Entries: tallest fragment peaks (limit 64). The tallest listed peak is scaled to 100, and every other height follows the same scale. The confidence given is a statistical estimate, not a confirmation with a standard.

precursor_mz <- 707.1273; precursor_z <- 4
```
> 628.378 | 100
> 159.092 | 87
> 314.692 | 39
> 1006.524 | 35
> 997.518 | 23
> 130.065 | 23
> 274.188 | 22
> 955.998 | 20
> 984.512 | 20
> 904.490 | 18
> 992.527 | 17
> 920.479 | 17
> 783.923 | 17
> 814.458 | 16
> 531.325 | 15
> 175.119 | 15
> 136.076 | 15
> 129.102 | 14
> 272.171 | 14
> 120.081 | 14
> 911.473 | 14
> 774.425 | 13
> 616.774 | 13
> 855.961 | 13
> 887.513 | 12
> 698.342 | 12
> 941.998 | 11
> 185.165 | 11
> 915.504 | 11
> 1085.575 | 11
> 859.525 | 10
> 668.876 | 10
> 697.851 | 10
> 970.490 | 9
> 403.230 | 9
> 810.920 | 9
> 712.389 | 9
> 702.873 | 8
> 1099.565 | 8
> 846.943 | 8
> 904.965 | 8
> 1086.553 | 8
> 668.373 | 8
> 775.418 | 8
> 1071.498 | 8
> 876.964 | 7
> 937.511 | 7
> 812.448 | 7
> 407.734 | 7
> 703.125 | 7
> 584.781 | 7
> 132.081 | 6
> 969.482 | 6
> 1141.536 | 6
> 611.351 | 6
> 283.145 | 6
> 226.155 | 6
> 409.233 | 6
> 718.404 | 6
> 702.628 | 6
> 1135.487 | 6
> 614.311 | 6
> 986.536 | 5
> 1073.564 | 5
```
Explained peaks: 628.38 is y5+, 159.09 is immonium W, 314.69 is y5++, 1006.52 is b17++, 997.52 is b17-H2O++, 274.19 is y2+, 956.00 is b16++, 920.48 is b15++, 783.92 is b13++, 814.46 is y6+, 531.33 is y4+, 175.12 is y1+, 911.47 is b15-H2O++, 185.17 is a2+, 915.50 is y7+, 403.23 is y3+, 702.87 is prec-NH3++++, 1099.57 is b18++, 775.42 is b13-NH3++, 876.96 is b14++, 937.51 is b8+, 407.73 is y6++, 703.13 is prec-NH3++++ iso1, 611.35 is y5-NH3+, 226.16 is internal PK, 718.40 is b12++, 702.63 is prec-H2O++++, 986.54 is y8+, 1073.56 is y9+
Best match: IVDQIRPDRQTLMWSATWPKEVR [very strong, 99%]
Modifications: none | Calculated monoisotopic mass: 2824.4807 Da | Explained intensity: 59% | Bonds covered: 12 of 22 | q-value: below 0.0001 | Measured neutral mass: 2824.480 Da | Residues the ladder does not order: I1-D8, R9-L12

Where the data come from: The sample originates from Homo sapiens. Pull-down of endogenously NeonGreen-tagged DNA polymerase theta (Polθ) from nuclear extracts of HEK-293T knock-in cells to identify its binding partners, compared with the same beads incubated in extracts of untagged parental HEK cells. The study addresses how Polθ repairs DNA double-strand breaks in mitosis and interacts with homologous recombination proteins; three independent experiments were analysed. The enzyme used for digestion was trypsin. Spectra from Orbitrap Exploris 480, fragmentation method HCD.